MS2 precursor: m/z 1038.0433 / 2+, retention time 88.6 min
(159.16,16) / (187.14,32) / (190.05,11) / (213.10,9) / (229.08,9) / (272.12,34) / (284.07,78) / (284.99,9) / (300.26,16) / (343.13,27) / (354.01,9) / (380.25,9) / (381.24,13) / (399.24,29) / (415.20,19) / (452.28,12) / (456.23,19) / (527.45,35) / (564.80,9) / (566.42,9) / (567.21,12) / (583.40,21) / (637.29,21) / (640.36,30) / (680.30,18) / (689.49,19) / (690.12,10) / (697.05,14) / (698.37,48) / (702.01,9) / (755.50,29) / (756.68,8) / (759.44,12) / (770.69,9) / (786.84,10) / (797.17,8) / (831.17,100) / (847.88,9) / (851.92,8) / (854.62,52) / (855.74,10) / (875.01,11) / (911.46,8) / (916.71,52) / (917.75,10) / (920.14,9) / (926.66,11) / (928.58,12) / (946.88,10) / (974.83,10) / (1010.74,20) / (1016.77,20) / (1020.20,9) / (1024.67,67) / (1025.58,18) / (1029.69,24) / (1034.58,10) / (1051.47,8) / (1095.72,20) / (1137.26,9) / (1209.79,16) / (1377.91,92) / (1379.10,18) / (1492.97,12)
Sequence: GELDPADPANAGIVDIALAPR
P(correct): 99%
Formula: C90H147N25O31
Calculated mass: 2074.0695 Da
Precursor mass error: +1.2 ppm
Bond coverage: 14 of 20
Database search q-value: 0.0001
Observed mass: 2074.072 Da
Order not shown by the fragments: G1-E2, P5-A6, P8-A9, G12-I13, A19-R21
Identified fragments:
- 343.13: y3
- 456.23: y4
- 527.45: y5
- 640.36: y6
- 755.50: y7
- 854.62: y8
- 1024.67: y10
- 1095.72: y11
- 1209.79: y12
- 1377.91: y14
- 689.49: y14^2
- 1492.97: y15
- 831.17: y17^2
- 187.14: b2
- 300.26: b3
- 415.20: b4
- 583.40: b6
- 698.37: b7
- 1051.47: b11
- 680.30: b7-18
- 1034.58: b11-17
- 159.16: a2
- 272.12: y2 or a3
- 756.68: y7 M+1
- 855.74: y8 M+1
- 1025.58: y10 M+1
- 1379.10: y14 M+1

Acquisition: Sample species: Methylorubrum extorquens PA1. Sample conditions: strain: PA1; material: bacterial cells. Proteolysis: trypsin. Instrument and fragmentation method: Orbitrap Fusion, HCD. Fragment masses are of low resolution, good to about 0.5 m/z.